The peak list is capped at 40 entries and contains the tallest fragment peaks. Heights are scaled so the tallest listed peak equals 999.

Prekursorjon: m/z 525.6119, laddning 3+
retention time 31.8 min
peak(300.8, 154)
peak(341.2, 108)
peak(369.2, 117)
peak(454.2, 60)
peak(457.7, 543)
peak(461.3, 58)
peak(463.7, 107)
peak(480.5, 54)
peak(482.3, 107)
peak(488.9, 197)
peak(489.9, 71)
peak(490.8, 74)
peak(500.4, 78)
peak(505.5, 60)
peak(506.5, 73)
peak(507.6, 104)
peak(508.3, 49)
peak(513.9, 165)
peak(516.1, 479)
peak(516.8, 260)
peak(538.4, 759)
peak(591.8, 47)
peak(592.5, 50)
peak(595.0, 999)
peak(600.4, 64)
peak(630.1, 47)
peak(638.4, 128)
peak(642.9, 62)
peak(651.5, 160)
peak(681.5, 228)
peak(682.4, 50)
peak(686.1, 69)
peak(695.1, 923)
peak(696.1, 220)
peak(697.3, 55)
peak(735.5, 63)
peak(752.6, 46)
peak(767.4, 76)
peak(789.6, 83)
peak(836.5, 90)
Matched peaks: 595.0 is y10++ | 695.1 is y12++ | 538.4 is y9++ | 488.9 is y8++ | 651.5 is y11++ | 369.2 is b4-H2O | 463.7 is y12+++ | 482.3 is b5-H2O | 500.4 is b5 | 600.4 is y5 | 752.6 is y13++
Best hit: ADSLIVM[+15.9949]NDPSLKR
Estimated probability: 99%
PTMs: oxidation on M7
Calculated mass: 1573.8134 Da
Stretches of unproven order: M7-D9, P10-R14

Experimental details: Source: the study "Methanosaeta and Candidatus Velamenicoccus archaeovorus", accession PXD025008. Experimental condition: run type: fraction series; organism: Methanosaeta and Candidatus Velamenicoccus archaeovorus (enrichment culture); material: cells; medium: methanogenic medium with limonene as carbon source; fraction: gel slice 10. Protease for the digest: trypsin. Instrument: LTQ Orbitrap Velos; fragmentation: CID. Fragment m/z values are accurate only to about 0.5.